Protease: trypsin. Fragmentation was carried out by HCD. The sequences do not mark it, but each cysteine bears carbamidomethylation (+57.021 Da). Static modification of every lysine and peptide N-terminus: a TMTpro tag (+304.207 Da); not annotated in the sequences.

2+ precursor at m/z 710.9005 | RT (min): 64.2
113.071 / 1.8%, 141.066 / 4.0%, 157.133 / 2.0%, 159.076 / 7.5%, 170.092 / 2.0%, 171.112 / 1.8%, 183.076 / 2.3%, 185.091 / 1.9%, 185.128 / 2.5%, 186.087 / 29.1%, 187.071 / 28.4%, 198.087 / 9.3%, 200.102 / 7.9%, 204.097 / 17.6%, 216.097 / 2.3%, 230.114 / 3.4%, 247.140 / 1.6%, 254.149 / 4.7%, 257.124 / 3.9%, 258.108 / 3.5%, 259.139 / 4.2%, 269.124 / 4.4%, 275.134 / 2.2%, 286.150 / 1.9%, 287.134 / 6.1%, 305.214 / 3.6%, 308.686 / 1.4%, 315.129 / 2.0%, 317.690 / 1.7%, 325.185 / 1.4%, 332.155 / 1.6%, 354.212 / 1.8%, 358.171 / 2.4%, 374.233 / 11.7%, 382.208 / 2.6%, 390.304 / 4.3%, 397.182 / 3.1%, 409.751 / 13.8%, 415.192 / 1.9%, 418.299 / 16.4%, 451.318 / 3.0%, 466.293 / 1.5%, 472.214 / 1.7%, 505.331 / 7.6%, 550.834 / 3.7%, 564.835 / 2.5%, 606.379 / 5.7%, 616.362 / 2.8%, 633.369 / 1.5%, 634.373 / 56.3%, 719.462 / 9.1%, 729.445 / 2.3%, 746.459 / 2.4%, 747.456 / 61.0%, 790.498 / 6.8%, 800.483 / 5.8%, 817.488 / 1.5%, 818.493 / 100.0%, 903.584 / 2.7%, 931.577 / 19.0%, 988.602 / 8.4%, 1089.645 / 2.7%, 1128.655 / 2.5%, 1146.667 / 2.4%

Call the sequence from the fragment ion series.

The uncharged mass of the precursor at m/z 710.9005 (2+) is 1419.786 Da.

From a start of water plus a proton (19.018), the y ions read from the C-terminal end:
y2 204.097: +185.079 = a gap that could be A + N, or G + Q
y3 275.134: +71.037 = A
y4 332.155: +57.021 = G
Delta (MH+ - last y): 1088.64 = residues not identified by this step

b series from the N-terminal end, starting value H+ (1.007):
b1 418.299: +417.292 = L/I with the terminal +304.21
b2 505.331: +87.032 = S
b3 634.373: +129.042 = E
b4 747.456: +113.083 = L/I
b5 818.493: +71.037 = A
b6 931.577: +113.084 = L/I
b7 988.602: +57.025 = G
b8 1089.645: +101.043 = T
b9 1146.667: +57.022 = G
Spacing between the final b ion and MH+ minus water: 256.12 = maybe Q + Q

What the steps support is LSELALGTGA[185.079 Da]; they leave the rest open. I and L are not distinguished.

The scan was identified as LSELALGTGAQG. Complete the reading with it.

QG weighs 185.080, for the gap of 185.079.
The peptide's calculated mass is 1419.789 Da.

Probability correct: 99%
What each peak is: 141.066 [int. GT-H2O], 157.133 [int. LA-CO], 159.076 [int. GT], 171.112 [int. LG], 185.128 [int. LA], 186.087 [y2-H2O], 187.071 [y2-NH3], 198.087 [int. GTG-H2O], 200.102 [int. AQ], 204.097 [y2], 216.097 [int. GTG], 230.114 [int. TGA], 257.124 [y3-H2O], 258.108 [y3-NH3], 275.134 [y3], 287.134 [int. GTGA], 305.214 [tag ion], 315.129 [y4-NH3], 332.155 [y4], 358.171 [int. TGAQ], 390.304 [a1], 415.192 [y5-H2O], 418.299 [b1], 472.214 [y6-H2O], 505.331 [b2], 606.379 [a3], 616.362 [b3-H2O], 634.373 [b3], 719.462 [a4], 729.445 [b4-H2O], 747.456 [b4], 790.498 [a5], 800.483 [b5-H2O], 818.493 [b5], 903.584 [a6], 931.577 [b6], 988.602 [b7], 1089.645 [b8], 1128.655 [b9-H2O], 1146.667 [b9]